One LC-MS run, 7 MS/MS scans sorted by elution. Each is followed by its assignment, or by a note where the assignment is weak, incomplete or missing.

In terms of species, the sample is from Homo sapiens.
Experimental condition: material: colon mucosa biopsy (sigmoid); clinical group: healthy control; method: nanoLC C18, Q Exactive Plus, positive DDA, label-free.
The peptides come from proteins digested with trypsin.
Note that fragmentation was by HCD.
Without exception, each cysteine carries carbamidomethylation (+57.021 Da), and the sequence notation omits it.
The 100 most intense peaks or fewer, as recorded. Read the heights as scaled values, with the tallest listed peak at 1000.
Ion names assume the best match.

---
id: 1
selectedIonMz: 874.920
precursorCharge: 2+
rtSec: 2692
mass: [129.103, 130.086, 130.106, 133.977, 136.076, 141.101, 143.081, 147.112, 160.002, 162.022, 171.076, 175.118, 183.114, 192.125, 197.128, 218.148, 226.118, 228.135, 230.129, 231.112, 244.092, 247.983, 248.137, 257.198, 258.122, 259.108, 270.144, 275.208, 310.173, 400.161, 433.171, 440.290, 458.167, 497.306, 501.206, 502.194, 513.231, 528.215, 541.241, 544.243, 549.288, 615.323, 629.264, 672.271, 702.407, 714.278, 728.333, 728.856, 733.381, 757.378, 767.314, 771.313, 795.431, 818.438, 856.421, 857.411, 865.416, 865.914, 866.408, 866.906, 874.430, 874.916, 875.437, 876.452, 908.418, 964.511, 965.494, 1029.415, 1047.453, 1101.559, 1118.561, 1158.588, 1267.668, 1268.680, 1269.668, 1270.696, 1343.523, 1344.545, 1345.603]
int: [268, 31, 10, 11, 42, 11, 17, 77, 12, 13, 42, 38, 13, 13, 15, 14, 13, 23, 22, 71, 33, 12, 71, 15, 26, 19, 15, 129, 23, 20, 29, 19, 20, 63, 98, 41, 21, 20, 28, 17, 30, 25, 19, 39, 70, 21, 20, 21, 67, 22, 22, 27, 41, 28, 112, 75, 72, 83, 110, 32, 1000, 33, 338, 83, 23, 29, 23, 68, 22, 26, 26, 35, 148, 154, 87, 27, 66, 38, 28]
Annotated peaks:
y(1) 147.112
y(2) 275.208
y(6) 702.407
y(8) 964.511
y(9) 1101.559
y(10) 1158.588
y(11)^2 615.323
y(1)-H2O 129.103
y(1)-NH3 130.086
y(2)-H2O 257.198
y(13)-NH3^2 728.333
b(2)-H2O 258.122
b(2)-NH3 259.108
b(4)-H2O 501.206
b(4)-NH3 502.194
b(6)-H2O 629.264
b(7)-NH3 767.314
b(9)-NH3 1029.415
b(12)-NH3 1343.523
b(12)-NH3^2 672.271
a(2) 248.137
precursor-H2O^2 865.416
precursor-NH3^2 865.914
int(DAG) 244.092
int(HFD) 400.161
y(1)-H2O+i 130.106
precursor-NH3^2+i 866.408
precursor-NH3^2+2i 866.906
Shortlist:
1) QFQDAGHFDAENIKK with an M+1 precursor: 0.85
2) QFQ(deam)DAGHFDAENIKK: 0.05
Either deamidation, or the instrument picked a heavier isotope.
Protein: Spectrin alpha chain, non-erythrocytic 1 (SPTAN1, Q13813)

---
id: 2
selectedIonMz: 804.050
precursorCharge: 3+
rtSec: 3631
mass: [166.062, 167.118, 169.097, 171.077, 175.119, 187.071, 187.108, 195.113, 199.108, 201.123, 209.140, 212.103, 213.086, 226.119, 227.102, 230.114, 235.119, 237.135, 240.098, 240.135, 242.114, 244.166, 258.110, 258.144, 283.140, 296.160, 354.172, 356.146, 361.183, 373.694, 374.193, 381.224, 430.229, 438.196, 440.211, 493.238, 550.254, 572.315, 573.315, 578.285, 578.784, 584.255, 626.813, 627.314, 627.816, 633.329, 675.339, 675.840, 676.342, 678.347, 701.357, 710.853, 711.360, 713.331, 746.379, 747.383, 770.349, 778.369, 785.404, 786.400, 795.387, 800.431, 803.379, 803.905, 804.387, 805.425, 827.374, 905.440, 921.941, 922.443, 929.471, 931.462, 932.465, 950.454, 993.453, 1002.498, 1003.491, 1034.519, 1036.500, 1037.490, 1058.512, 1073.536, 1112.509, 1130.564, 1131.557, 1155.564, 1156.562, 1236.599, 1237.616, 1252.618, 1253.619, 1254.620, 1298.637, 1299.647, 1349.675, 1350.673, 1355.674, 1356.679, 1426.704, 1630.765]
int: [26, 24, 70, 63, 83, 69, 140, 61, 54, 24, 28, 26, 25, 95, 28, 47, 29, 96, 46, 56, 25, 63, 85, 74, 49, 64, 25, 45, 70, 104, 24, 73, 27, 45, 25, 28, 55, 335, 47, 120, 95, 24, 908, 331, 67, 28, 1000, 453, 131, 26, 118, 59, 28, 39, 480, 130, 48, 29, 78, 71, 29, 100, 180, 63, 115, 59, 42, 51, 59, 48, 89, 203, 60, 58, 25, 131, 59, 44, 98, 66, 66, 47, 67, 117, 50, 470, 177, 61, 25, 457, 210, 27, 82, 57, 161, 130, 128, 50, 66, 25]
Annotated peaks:
y(1) 175.119
y(6) 572.315
y(7) 701.357
y(8) 800.431
y(9) 929.471
y(10) 1058.512
y(11) 1155.564
y(11)^2 578.285
y(12) 1252.618
y(12)^2 626.813
y(13) 1349.675
y(13)^2 675.339
y(14)^2 710.853
y(16)-NH3^2 795.387
b(2)-CH4SO 171.077
int(PP-CO) 167.118
int(AP) 169.097
int(GE) 187.071
int(SV) 187.108
int(PP) 195.113
int(EP-CO) 199.108
int(QT-H2O) 212.103
int(EP) 227.102
int(QT) 230.114
int(SVA-H2O) 240.135
int(PGS) 242.114
int(SVA) 258.144
int(PGQ) 283.140
int(PEE) 356.146
int(PPPEE) 550.254
int(PEEVE) 584.255
y(6)+i 573.315
y(11)^2+i 578.784
y(12)^2+i 627.314
y(12)^2+2i 627.816
y(13)^2+i 675.840
y(13)^2+2i 676.342
y(14)^2+i 711.360
y(11)+i 1156.562
y(12)+i 1253.619
y(12)+2i 1254.620
y(13)+i 1350.673
Shortlist:
1) M(ox)SGEPGQTSVAPPPEEVEPGSGVR: 0.90
Protein: Migration and invasion enhancer 1 (MIEN1, Q9BRT3)

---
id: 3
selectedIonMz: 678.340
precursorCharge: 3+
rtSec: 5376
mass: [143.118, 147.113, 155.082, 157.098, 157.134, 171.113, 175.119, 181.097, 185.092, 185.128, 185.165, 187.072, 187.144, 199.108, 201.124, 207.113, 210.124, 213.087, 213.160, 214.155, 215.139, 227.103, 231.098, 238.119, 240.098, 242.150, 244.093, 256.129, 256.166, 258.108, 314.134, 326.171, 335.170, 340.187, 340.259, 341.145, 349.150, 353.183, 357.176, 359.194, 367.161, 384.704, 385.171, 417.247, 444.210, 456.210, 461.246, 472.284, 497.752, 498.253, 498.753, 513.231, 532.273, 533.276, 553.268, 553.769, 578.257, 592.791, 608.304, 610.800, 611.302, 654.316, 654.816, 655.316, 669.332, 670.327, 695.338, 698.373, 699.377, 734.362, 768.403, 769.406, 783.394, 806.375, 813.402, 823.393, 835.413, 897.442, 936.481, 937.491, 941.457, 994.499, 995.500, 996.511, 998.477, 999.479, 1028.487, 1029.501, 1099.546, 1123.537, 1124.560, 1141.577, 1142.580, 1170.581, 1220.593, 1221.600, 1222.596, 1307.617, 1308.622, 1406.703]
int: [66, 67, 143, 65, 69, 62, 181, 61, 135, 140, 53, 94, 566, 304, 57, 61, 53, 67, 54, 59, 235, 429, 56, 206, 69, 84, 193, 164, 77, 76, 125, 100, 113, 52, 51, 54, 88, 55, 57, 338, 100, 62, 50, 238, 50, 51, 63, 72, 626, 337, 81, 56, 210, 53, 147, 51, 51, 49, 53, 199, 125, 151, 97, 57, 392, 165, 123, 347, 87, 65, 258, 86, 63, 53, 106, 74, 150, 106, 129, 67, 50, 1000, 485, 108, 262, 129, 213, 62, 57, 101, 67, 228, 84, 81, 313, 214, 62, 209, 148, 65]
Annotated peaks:
y(1) 175.119
y(3) 417.247
y(4) 532.273
y(5) 669.332
y(5)^2 335.170
y(6) 768.403
y(6)^2 384.704
y(7) 897.442
y(8) 994.499
y(8)^2 497.752
y(9) 1123.537
y(10) 1220.593
y(10)^2 610.800
y(11) 1307.617
y(11)^2 654.316
y(12) 1406.703
b(2) 155.082
b(3) 256.129
b(4) 385.171
b(5) 513.231
y(9)-H2O^2 553.268
y(12)-NH3^2 695.338
b(3)-H2O 238.119
b(4)-H2O 367.161
b(6)-H2O 608.304
a(4) 357.176
int(SP-CO) 157.098
int(PT-CO) 171.113
int(PT-H2O) 181.097
int(SP) 185.092
int(LV-CO) 185.165
int(PT) 199.108
int(TE-H2O) 213.087
int(LV) 213.160
int(QL-CO) 214.155
int(PE) 227.103
int(TE) 231.098
int(EQ-H2O) 240.098
int(QL) 242.150
int(EQ) 258.108
int(SPE) 314.134
int(PEV) 326.171
int(PTEQ) 456.210
int(PEVHD) 578.257
y(8)^2+i 498.253
y(8)^2+2i 498.753
y(4)+i 533.276
y(9)-H2O^2+i 553.769
y(10)^2+i 611.302
y(11)^2+i 654.816
y(11)^2+2i 655.316
y(6)+i 769.406
y(8)+i 995.500
y(8)+2i 996.511
y(10)+i 1221.600
y(10)+2i 1222.596
y(11)+i 1308.622
Shortlist:
1) GPTEQLVSPEPEVHDIER with an M+1 precursor: 0.90
Protein: Protein phosphatase 1A (PPM1A, P35813)

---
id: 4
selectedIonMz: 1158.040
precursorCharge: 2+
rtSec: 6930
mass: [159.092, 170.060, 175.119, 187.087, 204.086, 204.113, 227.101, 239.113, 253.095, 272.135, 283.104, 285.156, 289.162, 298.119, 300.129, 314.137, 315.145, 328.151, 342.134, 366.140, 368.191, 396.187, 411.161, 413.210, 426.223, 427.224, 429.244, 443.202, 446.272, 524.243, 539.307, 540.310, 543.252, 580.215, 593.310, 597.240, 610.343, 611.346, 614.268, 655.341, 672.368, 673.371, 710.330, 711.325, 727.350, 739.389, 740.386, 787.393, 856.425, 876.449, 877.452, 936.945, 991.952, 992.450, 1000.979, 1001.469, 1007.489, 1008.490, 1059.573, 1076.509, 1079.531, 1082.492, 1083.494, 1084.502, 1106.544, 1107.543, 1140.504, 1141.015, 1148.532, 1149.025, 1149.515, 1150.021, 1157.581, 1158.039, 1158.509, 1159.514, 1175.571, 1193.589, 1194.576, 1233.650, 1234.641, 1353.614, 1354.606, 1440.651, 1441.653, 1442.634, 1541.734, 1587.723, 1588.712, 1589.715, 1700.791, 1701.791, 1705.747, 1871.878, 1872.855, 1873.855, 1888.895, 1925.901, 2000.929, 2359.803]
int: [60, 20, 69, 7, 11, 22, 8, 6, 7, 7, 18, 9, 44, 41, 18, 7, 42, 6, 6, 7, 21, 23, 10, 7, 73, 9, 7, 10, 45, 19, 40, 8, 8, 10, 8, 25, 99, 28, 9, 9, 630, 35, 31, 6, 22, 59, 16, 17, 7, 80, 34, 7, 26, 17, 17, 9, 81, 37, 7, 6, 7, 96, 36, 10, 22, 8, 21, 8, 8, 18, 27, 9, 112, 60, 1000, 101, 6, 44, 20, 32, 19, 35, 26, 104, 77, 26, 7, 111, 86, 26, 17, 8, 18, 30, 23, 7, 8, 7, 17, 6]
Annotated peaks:
y(1) 175.119
y(2) 289.162
y(3) 426.223
y(4) 539.307
y(5) 610.343
y(6) 739.389
y(7) 876.449
y(8) 1007.489
y(9) 1106.544
y(10) 1193.589
y(11) 1353.614
y(12) 1440.651
y(13) 1587.723
y(14) 1700.791
y(16) 1871.878
b(2) 315.145
b(3) 443.202
b(5) 614.268
b(6) 727.350
y(2)-NH3 272.135
y(5)-NH3 593.310
y(10)-H2O 1175.571
y(17)-NH3^2 991.952
b(2)-NH3 298.119
b(5)-NH3 597.240
b(6)-NH3 710.330
b(7)-H2O 856.425
precursor-H2O^2 1148.532
precursor-NH3^2 1149.025
int(GNI) 285.156
int(QGN) 300.129
imm(W) 159.092
y(3)+i 427.224
y(4)+i 540.310
y(5)+i 611.346
y(6)+i 740.386
y(7)+i 877.452
y(17)-NH3^2+i 992.450
y(8)+i 1008.490
y(9)+i 1107.543
y(11)+i 1354.606
y(12)+i 1441.653
y(14)+i 1701.791
Shortlist:
1) WQQGNIFSCSVMHEALHNR with an M+1 precursor: 0.90
Protein: Immunoglobulin heavy constant gamma 3 (IGHG3, P01860)

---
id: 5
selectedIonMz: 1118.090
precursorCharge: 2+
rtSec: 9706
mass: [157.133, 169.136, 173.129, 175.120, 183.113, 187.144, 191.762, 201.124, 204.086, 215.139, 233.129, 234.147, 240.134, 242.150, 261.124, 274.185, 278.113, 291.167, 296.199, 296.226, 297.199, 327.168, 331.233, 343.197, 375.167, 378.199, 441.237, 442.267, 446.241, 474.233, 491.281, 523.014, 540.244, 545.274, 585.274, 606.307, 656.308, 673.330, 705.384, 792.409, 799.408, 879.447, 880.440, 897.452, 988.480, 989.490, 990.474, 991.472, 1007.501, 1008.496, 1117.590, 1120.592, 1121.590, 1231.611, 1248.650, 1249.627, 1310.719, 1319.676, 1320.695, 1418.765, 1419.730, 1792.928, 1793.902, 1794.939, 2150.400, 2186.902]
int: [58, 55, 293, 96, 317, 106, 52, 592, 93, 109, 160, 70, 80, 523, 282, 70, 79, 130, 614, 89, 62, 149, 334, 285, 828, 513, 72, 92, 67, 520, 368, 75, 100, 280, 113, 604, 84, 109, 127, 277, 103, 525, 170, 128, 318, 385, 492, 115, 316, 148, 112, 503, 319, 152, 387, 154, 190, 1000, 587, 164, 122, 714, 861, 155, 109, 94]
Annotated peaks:
y(2) 234.147
y(3) 291.167
y(4) 378.199
y(5) 491.281
y(6) 606.307
y(7) 705.384
y(8) 792.409
y(9) 879.447
y(10) 1007.501
y(11) 1120.592
y(12) 1248.650
y(13) 1319.676
y(14) 1418.765
y(17) 1792.928
b(2) 201.124
b(4) 442.267
y(10)-H2O 989.490
y(10)-NH3 990.474
y(12)-NH3 1231.611
b(2)-H2O 183.113
b(3)-H2O 296.199
b(7)-NH3 799.408
a(2) 173.129
precursor^2 1117.590
int(TL-CO) 187.144
int(TL) 215.139
int(PY-CO) 233.129
int(LQ) 242.150
int(PY) 261.124
int(YN) 278.113
int(TLQ) 343.197
int(PYN) 375.167
int(PYNV) 474.233
int(PYNVA) 545.274
int(PYNVAQ) 673.330
y(10)-NH3+i 991.472
y(10)+i 1008.496
y(11)+i 1121.590
Shortlist:
1) VTLQPYNVAQLQSSVDLSGSK with an M+1 precursor: 0.80
2) VTLQPYN(deam)VAQLQSSVDLSGSK: 0.10
Protein: IgGFc-binding protein (FCGBP, Q9Y6R7)

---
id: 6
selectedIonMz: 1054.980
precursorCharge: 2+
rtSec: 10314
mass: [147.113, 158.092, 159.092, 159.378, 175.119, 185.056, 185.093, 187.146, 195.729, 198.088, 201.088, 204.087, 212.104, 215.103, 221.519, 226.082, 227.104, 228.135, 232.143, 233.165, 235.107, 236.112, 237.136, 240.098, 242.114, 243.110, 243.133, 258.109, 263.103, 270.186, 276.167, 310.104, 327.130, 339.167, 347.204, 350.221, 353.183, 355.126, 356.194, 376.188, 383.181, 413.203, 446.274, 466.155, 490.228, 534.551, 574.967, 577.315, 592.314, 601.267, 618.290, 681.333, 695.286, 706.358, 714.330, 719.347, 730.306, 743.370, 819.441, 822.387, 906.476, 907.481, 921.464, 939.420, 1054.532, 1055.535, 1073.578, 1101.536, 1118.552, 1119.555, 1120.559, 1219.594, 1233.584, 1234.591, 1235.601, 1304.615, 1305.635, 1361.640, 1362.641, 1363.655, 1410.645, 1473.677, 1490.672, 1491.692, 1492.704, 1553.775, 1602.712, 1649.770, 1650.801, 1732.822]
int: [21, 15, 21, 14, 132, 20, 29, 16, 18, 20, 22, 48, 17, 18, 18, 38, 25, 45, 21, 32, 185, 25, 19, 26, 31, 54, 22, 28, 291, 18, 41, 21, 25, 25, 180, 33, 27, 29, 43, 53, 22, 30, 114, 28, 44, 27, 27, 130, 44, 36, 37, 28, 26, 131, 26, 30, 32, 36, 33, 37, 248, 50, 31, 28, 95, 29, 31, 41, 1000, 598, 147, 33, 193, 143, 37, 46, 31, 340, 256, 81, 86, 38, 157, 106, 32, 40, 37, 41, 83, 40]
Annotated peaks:
y(1) 175.119
y(2) 276.167
y(3) 347.204
y(4) 446.274
y(5) 577.315
y(6) 706.358
y(7) 819.441
y(8) 906.476
y(10) 1118.552
y(11) 1233.584
y(12) 1304.615
y(13) 1361.640
y(14) 1490.672
b(2) 263.103
b(3) 376.188
b(4) 490.228
b(5) 618.290
y(1)-NH3 158.092
y(10)-NH3 1101.536
b(5)-NH3 601.267
b(6)-NH3 730.306
a(2) 235.107
int(LN) 228.135
int(QE-H2O) 240.098
int(NQ) 243.110
int(IE) 243.133
int(QE) 258.109
int(LNQ) 356.194
int(PDSI) 413.203
a(2)+i 236.112
y(8)+i 907.481
y(10)+i 1119.555
y(10)+2i 1120.559
y(11)+i 1234.591
y(11)+2i 1235.601
y(13)+i 1362.641
y(13)+2i 1363.655
Shortlist:
1) DFLNQEGADPDSIEMVATR with an M+1 precursor: 0.80
2) DFLNQ(deam)EGADPDSIEMVATR: 0.05
Either deamidation, or the instrument picked a heavier isotope.
Protein: Laminin subunit beta-2 (LAMB2, P55268)

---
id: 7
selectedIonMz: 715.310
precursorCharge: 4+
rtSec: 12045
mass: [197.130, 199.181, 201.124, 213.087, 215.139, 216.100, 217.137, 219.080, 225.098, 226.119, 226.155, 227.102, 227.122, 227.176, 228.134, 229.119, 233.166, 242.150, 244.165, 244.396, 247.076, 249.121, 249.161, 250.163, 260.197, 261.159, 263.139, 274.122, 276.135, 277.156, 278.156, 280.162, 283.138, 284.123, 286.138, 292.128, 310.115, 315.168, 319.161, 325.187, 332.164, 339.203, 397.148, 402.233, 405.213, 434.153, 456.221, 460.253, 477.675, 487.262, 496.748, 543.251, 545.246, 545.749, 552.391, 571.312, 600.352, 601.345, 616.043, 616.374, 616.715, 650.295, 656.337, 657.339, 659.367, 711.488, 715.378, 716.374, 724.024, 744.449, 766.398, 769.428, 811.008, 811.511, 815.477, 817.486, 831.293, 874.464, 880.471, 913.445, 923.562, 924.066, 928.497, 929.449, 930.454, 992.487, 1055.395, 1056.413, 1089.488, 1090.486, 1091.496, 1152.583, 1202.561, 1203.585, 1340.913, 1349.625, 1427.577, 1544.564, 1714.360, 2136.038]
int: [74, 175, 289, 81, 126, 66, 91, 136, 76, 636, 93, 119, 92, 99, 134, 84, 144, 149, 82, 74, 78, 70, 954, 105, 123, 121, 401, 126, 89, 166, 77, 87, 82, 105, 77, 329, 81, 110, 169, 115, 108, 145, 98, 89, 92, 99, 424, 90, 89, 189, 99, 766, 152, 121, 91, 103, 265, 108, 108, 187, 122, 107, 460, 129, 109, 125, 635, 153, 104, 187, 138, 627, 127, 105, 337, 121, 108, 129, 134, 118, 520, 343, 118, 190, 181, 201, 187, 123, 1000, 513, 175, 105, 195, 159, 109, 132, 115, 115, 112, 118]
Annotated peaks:
y(3) 319.161
y(4) 456.221
y(5) 543.251
y(6) 656.337
y(7) 769.428
y(8) 929.449
y(9) 1089.488
y(9)^2 545.246
y(10) 1202.561
y(11) 1349.625
b(2) 277.156
b(3) 405.213
a(2) 249.161
int(HGD) 310.115
int(SHGD) 397.148
int(ICC) 434.153
a(2)+i 250.163
y(9)^2+i 545.749
y(6)+i 657.339
y(8)+i 930.454
y(9)+i 1090.486
y(9)+2i 1091.496
Shortlist:
1) IYQLMDHSN(deam)MDCFICCILSHGDK: 0.65
2) IYQLMDHSNMDCFICCILSHGDK with an M+1 precursor: 0.30
Either deamidation, or the instrument picked a heavier isotope.
Protein: Caspase-8 (CASP8, Q14790)